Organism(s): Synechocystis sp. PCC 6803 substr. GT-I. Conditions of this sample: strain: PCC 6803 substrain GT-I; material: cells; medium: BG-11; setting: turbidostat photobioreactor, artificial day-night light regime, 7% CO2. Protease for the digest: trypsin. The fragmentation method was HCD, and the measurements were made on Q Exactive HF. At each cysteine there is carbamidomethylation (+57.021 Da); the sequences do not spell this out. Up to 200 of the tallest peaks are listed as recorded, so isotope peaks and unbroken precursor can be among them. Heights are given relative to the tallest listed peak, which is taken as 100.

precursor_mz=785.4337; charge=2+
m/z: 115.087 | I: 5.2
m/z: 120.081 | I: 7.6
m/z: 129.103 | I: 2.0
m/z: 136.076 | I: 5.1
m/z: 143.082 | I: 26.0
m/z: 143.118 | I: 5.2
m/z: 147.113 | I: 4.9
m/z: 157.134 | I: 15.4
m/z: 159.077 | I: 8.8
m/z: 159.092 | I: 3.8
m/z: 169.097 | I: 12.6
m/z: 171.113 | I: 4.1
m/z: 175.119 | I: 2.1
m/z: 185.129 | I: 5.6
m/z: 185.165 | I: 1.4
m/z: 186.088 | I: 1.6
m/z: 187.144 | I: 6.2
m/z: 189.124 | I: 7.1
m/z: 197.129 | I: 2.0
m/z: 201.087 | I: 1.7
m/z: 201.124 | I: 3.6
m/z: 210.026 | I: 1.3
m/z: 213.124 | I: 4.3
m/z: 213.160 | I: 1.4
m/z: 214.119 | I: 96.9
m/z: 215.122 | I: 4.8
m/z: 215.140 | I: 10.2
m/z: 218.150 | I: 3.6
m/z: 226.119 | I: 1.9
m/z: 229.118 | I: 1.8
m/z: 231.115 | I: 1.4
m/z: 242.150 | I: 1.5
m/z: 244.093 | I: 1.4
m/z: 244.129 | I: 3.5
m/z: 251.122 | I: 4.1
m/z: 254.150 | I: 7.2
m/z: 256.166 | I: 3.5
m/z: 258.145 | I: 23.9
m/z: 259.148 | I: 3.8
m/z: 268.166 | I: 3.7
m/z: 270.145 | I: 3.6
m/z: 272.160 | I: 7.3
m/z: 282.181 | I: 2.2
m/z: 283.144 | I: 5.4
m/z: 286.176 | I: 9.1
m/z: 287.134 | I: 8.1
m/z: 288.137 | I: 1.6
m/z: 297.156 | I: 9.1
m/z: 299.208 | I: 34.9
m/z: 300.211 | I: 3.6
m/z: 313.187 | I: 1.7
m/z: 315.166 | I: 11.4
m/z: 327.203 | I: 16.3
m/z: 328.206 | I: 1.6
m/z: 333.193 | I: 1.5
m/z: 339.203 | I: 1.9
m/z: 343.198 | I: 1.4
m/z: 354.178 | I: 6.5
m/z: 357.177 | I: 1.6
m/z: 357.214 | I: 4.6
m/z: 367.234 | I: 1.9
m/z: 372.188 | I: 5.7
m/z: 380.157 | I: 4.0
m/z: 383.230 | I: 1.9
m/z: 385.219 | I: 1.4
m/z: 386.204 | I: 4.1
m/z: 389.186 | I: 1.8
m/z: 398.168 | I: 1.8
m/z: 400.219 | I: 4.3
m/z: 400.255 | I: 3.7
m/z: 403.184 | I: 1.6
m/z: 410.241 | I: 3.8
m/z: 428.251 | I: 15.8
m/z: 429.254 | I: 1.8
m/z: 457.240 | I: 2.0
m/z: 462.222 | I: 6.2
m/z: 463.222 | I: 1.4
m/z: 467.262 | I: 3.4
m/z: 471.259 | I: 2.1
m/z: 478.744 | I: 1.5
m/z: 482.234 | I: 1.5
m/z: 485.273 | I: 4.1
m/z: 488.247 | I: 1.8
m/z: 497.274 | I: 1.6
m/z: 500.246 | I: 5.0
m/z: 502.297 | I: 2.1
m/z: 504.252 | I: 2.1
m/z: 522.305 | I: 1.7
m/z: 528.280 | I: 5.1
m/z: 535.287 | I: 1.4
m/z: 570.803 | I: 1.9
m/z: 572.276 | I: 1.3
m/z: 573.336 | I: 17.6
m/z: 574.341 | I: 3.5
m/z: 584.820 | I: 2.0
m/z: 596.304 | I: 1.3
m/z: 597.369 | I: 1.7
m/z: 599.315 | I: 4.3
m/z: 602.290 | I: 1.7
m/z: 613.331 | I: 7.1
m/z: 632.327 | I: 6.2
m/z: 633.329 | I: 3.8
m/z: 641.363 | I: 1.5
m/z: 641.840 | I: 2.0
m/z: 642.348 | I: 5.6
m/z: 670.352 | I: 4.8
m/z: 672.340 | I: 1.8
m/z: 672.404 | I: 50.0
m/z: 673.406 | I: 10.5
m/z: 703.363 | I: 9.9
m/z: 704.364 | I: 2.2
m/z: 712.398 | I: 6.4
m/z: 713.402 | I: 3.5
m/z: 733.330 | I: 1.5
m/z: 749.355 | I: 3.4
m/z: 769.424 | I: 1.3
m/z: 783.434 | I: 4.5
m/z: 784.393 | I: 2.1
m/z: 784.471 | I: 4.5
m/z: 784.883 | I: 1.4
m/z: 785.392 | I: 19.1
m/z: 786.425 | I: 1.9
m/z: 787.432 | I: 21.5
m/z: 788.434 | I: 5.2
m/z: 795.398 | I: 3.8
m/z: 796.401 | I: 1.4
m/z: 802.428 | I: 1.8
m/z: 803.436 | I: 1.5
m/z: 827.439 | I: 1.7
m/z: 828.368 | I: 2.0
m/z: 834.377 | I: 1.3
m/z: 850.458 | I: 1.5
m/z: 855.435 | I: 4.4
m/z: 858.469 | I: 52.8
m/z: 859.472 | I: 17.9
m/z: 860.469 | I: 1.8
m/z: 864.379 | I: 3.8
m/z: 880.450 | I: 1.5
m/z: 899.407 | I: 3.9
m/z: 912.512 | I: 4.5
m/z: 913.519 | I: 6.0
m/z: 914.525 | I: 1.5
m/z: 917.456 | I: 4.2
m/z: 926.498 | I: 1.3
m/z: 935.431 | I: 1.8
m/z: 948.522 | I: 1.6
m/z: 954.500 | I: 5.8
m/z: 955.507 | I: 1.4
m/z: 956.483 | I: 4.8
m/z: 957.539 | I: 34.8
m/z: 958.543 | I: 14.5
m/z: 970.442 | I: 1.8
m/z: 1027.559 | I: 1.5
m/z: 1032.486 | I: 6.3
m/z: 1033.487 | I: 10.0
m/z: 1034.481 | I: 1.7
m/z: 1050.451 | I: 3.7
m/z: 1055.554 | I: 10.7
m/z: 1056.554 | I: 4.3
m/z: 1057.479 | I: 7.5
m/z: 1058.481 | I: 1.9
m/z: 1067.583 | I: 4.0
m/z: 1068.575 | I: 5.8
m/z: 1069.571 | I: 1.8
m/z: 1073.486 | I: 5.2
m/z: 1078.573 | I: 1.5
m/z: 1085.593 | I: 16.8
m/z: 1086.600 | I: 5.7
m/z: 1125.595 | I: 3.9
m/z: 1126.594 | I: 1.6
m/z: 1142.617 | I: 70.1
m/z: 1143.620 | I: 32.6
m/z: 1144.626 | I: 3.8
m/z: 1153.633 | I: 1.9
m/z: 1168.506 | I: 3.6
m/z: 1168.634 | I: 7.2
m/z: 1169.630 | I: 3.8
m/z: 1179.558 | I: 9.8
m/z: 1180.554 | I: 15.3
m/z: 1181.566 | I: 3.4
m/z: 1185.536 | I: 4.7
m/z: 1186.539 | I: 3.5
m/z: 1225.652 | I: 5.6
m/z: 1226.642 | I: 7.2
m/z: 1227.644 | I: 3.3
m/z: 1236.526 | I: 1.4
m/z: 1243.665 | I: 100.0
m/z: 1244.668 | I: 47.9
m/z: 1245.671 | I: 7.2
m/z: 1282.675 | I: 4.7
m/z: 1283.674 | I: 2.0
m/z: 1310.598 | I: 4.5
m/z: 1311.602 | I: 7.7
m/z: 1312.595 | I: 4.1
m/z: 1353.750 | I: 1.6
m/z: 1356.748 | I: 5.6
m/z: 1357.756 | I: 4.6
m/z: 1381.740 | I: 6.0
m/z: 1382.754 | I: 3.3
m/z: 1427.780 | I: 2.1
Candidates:
  AAAITGQVADVREVLG (0.99)
Modified residues: none; Molecular formula: C67H116N20O23; Precursor error: +0.4 ppm; Explained intensity: 68%; Bonds covered: 13 of 15; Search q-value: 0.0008; Species: Synechocystis sp.; Neutral mass: 1568.853 Da; Cleavage: one end was not made by the enzyme; Residues the ladder does not order: L15-G16
Annotated peaks: 115.087 = a(2), 143.082 = b(2), 157.134 = AI-CO internal, 159.077 = TG internal, 171.113 = y(2)-H2O, 185.129 = AI internal, 185.165 = VL-CO internal, 186.088 = GQ internal, 187.144 = IT-CO internal, 189.124 = y(2), 197.129 = IT-H2O internal, 201.124 = EV-CO internal, 213.160 = VL internal, 214.119 = b(3), 215.122 = b(3) iso1, 215.140 = IT internal, 229.118 = EV internal, 254.150 = ITG-H2O internal, 256.166 = AAI internal, 268.166 = AIT-H2O internal, 272.160 = ITG internal, 286.176 = AIT internal, 287.134 = TGQ internal, 288.137 = TGQ internal iso1, 299.208 = a(4), 300.211 = a(4) iso1, 327.203 = b(4), 328.206 = b(4) iso1, 343.198 = AITG internal, 357.214 = AAIT internal, 385.219 = VRE internal, 386.204 = TGQV internal, 400.219 = ITGQ internal, 400.255 = a(5), 410.241 = b(5)-H2O, 428.251 = b(5), 429.254 = b(5) iso1, 467.262 = b(6)-H2O, 485.273 = b(6), 500.246 = DVRE internal, 573.336 = y(5), 574.341 = y(5) iso1, 596.304 = b(7)-NH3, 613.331 = b(7), 641.840 = b(13)++, 672.404 = y(6), 673.406 = y(6) iso1, 712.398 = b(8), 713.402 = b(8) iso1, 769.424 = y(7)-H2O, 783.434 = b(9), 787.432 = y(7), 788.434 = y(7) iso1, 858.469 = y(8), 859.472 = y(8) iso1, 860.469 = y(8) iso2, 880.450 = b(10)-H2O, 957.539 = y(9), 958.543 = y(9) iso1, 1067.583 = y(10)-H2O, 1068.575 = y(10)-NH3, 1069.571 = y(10)-NH3 iso1, 1085.593 = y(10), 1086.600 = y(10) iso1, 1125.595 = y(11)-NH3, 1126.594 = y(11)-NH3 iso1, 1142.617 = y(11), 1143.620 = y(11) iso1, 1144.626 = y(11) iso2, 1153.633 = b(12), 1225.652 = y(12)-H2O, 1226.642 = y(12)-NH3, 1227.644 = y(12)-NH3 iso1, 1243.665 = y(12), 1244.668 = y(12) iso1, 1245.671 = y(12) iso2, 1282.675 = b(13), 1283.674 = b(13) iso1, 1353.750 = a(14), 1356.748 = y(13), 1357.756 = y(13) iso1, 1381.740 = b(14), 1382.754 = b(14) iso1, 1427.780 = y(14)